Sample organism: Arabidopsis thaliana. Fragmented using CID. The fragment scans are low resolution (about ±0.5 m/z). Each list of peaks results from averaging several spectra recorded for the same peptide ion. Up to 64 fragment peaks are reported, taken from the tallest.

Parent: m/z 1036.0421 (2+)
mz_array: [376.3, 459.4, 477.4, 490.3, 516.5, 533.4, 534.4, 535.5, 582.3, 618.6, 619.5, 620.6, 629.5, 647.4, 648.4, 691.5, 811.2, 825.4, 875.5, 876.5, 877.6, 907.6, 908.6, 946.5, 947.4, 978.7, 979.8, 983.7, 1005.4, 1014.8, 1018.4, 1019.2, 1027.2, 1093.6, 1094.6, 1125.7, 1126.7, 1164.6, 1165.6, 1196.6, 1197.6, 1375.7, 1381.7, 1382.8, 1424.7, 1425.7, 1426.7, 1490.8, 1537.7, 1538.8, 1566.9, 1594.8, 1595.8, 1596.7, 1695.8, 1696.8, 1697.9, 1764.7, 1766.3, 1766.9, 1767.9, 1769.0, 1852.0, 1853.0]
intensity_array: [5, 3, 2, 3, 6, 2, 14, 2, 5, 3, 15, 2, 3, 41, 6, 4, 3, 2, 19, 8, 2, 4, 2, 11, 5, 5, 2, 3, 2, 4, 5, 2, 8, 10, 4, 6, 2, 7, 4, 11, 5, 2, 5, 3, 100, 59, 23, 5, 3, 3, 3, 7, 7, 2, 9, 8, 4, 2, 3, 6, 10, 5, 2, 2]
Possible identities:
1) (+304.21)-ATGIPYAFAPC(+57.02)IAVC(+57.02)R - 99%
Molecular formula: C86[13C]7H147N24[15N]O24S2 | Share of listed intensity explained: 77% | Bond coverage: 9 of 15 | Order taken from the database: P5-Y6, P10-I12, A13-R16
Fragment assignments: 376.3 (b1), 459.4 (b2-H2O), 477.4 (b2), 534.4 (b3), 535.5 (b3 iso1), 619.5 (a4), 629.5 (b4-H2O), 647.4 (b4), 648.4 (b4 iso1), 875.5 (y7), 876.5 (y7 iso1), 907.6 (b6), 908.6 (b6 iso1), 946.5 (y8), 947.4 (y8 iso1), 978.7 (b7), 979.8 (b7 iso1), 1027.2 (parent-H2O^2), 1093.6 (y9), 1094.6 (y9 iso1), 1125.7 (b8), 1126.7 (b8 iso1), 1164.6 (y10), 1165.6 (y10 iso1), 1196.6 (b9), 1197.6 (b9 iso1), 1424.7 (y12), 1425.7 (y12 iso1), 1537.7 (y13), 1538.8 (y13 iso1), 1566.9 (b12), 1594.8 (y14), 1595.8 (y14 iso1), 1695.8 (y15), 1696.8 (y15 iso1)